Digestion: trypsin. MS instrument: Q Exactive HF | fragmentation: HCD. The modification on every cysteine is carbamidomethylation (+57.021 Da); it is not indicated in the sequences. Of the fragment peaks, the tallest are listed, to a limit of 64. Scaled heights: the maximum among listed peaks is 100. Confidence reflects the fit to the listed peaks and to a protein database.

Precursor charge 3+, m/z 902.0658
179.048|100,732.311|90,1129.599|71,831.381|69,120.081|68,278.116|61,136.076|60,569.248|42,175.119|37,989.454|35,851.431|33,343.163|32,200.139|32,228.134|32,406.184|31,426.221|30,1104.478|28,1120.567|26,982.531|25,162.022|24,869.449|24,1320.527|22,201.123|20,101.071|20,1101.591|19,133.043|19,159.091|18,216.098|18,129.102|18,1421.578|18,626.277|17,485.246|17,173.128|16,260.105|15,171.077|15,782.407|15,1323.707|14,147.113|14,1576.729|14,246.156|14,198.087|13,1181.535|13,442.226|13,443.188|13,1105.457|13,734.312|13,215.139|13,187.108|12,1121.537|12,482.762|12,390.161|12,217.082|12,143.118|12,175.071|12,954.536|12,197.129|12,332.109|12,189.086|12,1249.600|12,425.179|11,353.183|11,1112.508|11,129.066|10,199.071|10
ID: SSSTAYMQLNSLTSEDSAVYYCAR (prob. 90%)
Modifications: only the fixed ones | Elemental formula: C113H174N30O43S2 | Calculated mass: 2703.1792 Da | Precursor error: -1.4 ppm | Explained intensity: 31% | Bonds covered: 10 of 23 | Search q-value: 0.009 | Precursor neutral mass: 2703.176 Da | Stretches of unproven order: S3-L12, T13-E15, S17-A18
Identified fragments: y1 (175.119) | y2 (246.156) | y3 (406.184) | y4 (569.248) | y5 (732.311) | y6 (831.381) | y8 (989.454) | y9 (1104.478) | y12 (1421.578) | b2 (175.071) | internal-SED (332.109) | immonium Q (101.071) | immonium C(cam) (133.043) | immonium Y (136.076)